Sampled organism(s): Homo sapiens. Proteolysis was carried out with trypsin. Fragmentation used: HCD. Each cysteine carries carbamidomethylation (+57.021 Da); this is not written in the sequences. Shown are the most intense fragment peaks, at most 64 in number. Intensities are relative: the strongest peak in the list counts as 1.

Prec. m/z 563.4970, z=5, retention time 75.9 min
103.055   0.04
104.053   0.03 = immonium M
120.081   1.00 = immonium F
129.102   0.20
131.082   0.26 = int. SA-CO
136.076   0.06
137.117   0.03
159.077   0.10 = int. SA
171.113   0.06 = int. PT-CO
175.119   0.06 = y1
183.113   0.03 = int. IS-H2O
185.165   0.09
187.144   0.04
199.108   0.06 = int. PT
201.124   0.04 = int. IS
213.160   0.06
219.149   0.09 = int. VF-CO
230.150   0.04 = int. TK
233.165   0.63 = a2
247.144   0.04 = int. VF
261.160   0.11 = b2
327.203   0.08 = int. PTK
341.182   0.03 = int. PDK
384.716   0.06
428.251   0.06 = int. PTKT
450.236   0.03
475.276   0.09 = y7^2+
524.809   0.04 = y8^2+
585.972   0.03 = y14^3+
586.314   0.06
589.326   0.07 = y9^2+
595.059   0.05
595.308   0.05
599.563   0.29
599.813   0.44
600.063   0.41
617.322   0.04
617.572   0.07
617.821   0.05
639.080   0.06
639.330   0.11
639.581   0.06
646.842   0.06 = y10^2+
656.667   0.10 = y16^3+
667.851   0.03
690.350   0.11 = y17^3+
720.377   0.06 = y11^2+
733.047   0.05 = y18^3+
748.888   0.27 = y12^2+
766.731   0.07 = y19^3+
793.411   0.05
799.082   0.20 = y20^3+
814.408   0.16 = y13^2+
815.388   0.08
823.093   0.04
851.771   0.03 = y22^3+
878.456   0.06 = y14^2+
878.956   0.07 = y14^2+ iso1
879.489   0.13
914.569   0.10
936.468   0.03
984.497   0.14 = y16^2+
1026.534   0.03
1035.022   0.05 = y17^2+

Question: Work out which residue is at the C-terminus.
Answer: It is arginine (R).

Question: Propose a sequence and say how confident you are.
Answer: FISAPTKTPDKMGFDEVFMINLRR
How sure: 99%

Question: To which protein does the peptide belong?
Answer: Procollagen galactosyltransferase 1 (COLGALT1, Q8NBJ5), residues 327 to 350.